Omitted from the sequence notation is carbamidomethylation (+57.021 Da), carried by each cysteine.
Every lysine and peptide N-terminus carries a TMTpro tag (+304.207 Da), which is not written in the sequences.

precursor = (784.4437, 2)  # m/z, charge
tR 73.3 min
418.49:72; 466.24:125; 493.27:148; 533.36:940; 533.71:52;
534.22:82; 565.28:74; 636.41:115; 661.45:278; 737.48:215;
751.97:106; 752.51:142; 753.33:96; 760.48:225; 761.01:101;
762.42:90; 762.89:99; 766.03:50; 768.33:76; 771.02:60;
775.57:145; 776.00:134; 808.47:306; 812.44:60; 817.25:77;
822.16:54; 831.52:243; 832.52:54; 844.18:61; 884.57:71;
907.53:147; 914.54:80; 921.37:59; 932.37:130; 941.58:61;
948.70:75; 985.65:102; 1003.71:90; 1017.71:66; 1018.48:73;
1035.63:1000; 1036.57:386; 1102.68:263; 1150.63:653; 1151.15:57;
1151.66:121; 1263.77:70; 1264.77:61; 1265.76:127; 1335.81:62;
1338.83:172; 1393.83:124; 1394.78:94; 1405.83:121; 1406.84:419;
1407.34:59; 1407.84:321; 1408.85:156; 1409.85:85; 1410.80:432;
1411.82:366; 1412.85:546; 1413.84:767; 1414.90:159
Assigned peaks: 466.24: y3 +YQR | 565.28: y4 +V | 636.41: y5 +A | 737.48: y6 +T | 808.47: y7 +A | 907.53: y8 +V | 1035.63: y9 +Q | 1150.63: y10 +D | 418.49: b1 +L | 533.36: b2 +D | 661.45: b3 +Q | 760.48: b4 +V | 831.52: b5 +A | 1003.71: b7 +TA | 1102.68: b8 +V | 1265.76: b9 +Y | 1393.83: b10 +Q | 1017.71: y9-H2O | 1018.48: y9-NH3 | 914.54: b6-H2O | 985.65: b7-H2O | 775.57: p-H2O²⁺ | 832.52: b5 iso1 | 1036.57: y9 iso1 | 1394.78: b10 iso1
Proposed peptides:
#1 LDQVATAVYQR, 0.99
Modified residues: only the fixed ones; Molecular formula: C63[13C]7H115N17[15N]2O21; Organism: Macaca mulatta; Residues whose order the peaks leave open: none

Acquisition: The sample under study is from Macaca mulatta. The sample: run type: fraction series; material: seminal fluid; mixed conditions: pre-THC, moderate THC, heavy THC and post-discontinuation samples plus pooled reference. Proteolytic enzyme: trypsin. The mass spectrometer used for acquisition was Orbitrap Fusion. Fragment tolerance: 0.5 m/z.